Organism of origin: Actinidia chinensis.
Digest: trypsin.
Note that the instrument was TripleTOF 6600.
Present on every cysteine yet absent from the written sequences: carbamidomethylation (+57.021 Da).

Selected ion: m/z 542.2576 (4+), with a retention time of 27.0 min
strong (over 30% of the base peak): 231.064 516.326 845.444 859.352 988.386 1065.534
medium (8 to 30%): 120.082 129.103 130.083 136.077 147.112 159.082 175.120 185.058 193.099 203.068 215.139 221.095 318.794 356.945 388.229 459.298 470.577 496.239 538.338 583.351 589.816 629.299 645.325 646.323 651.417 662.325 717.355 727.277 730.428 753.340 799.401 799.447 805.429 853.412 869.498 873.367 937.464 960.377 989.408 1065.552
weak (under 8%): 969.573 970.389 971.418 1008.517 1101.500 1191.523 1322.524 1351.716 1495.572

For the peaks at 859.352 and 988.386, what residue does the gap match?
The step is 129.034; glutamate (E) has residue mass 129.043 and matches it.

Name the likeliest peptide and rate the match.
DDEDRLDEIGYDDVGGVRK, probability 90%

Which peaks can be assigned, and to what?
- y1, 147.112
- y4, 459.298
- y5, 516.326
- y7, 730.428
- y8, 845.444
- y9, 1008.517
- y10, 1065.534
- y11++, 589.816
- b2, 231.064
- b7, 859.352
- b8, 988.386
- y1-H2O, 129.103
- y9-NH3++, 496.239
- y12-H2O++, 645.325
- b6-NH3, 727.277
- b8-H2O, 970.389
- a2, 203.068
- immonium Y, 136.077